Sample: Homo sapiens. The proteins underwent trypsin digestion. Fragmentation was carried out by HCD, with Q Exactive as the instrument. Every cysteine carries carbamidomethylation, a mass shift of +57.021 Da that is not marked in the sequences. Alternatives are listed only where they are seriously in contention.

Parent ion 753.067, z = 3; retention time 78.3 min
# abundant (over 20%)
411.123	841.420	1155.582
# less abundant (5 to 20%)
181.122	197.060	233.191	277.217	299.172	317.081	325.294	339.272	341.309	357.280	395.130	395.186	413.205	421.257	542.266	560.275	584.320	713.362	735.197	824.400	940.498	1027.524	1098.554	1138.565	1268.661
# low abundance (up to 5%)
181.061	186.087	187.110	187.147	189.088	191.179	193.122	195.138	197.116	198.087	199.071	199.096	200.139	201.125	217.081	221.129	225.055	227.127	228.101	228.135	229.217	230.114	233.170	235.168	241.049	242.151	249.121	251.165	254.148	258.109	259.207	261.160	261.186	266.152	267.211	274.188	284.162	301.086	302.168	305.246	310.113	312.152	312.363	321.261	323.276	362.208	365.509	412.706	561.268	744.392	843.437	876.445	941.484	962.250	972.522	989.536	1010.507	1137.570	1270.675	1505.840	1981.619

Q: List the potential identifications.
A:
- ESLTFLANLLGASVQEYFVR - 0.99

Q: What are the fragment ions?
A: [(1155.582, "y10+"), (841.420, "y6+"), (584.320, "y4+"), (1027.524, "y8+"), (713.362, "y5+"), (1268.661, "y11+"), (413.205, "b4-H2O+"), (299.172, "int LAN"), (421.257, "y3+"), (940.498, "y7+"), (824.400, "y6-NH3+"), (560.275, "b5-H2O+"), (1138.565, "y10-NH3+"), (1098.554, "y9+"), (274.188, "y2+"), (989.536, "b9+"), (362.208, "int LTF"), (744.392, "b7-H2O+"), (199.071, "b2-H2O+"), (189.088, "a2+"), (876.445, "b8+"), (312.152, "b3-H2O+"), (1137.570, "y10-H2O+"), (1010.507, "y8-NH3+"), (242.151, "int LGA"), (412.706, "y6-NH3++"), (302.168, "a3+"), (217.081, "b2+")]

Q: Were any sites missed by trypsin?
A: None were missed.

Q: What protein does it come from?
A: DNA topoisomerase 2-binding protein 1 (TOPBP1, Q92547), residues 662 to 681.

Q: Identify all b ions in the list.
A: b2, b8 and b9.

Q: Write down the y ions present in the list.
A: y2, y3, y4, y5, y6, y7, y8, y9, y10 and y11.